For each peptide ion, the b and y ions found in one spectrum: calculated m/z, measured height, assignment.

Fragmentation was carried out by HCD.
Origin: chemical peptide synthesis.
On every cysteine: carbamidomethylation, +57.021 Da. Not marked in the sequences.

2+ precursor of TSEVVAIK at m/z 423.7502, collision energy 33
147.11	900	y1
189.09	802	b2
260.20	689	y2
318.13	127	b3
331.23	999	y3
417.20	84	b4
430.30	830	y4
516.27	14	b5
529.37	816	y5
658.41	872	y6
745.45	760	y7

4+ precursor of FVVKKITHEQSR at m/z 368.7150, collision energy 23
175.12	40	y1
247.14	70	b2
260.13	10	y4++
262.15	30	y2
318.54	10	b8+++
328.66	40	y5++
333.52	30	y8+++
376.22	90	y9+++
379.18	80	y6++
390.21	40	y3
409.24	999	y10+++
435.73	100	y7++
442.26	829	y11+++
477.30	40	b8++
499.77	230	y8++
519.25	60	y4
563.82	190	y9++
613.35	40	y10++
656.31	10	y5
757.36	20	y6

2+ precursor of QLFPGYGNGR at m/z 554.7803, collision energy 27
175.12	10	y1
242.15	240	b2
360.67	509	y7++
389.22	220	b3
403.20	80	y4
434.21	150	y8++
566.27	40	y5
623.29	110	y6
720.34	999	y7
867.41	350	y8
980.49	20	y9

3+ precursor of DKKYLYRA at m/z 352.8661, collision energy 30
244.13	50	b2
246.16	100	y2
261.66	10	y4++
324.69	10	b5++
372.22	30	b3
407.23	60	y6++
409.22	999	y3
471.28	50	y7++
522.30	400	y4
535.29	60	b4
685.37	190	y5
813.46	30	y6

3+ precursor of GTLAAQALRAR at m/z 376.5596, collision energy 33
159.08	60	b2
175.12	110	y1
246.16	40	y2
293.69	30	y5++
357.72	90	y6++
393.24	440	y7++
428.76	999	y8++
485.30	410	y9++
515.34	20	y4
586.38	50	y5
714.44	20	y6
785.47	20	y7

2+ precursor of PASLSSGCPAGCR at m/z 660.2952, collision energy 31
169.10	470	b2
175.12	90	y1
256.13	519	b3
369.21	130	b4
392.17	70	y3
560.26	350	y5
720.29	130	y6
760.33	70	b8
777.31	360	y7
864.35	490	y8
951.38	999	y9
1064.46	210	y10
1151.49	549	y11
1222.53	250	y12

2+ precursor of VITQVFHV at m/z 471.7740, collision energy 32
118.09	70	y1
213.16	330	b2
255.15	999	y2
314.21	20	b3
365.70	20	y6++
402.21	480	y3
413.23	70	b7++
442.27	30	b4
501.28	290	y4
629.34	110	y5
730.39	859	y6
825.46	50	b7
843.47	120	y7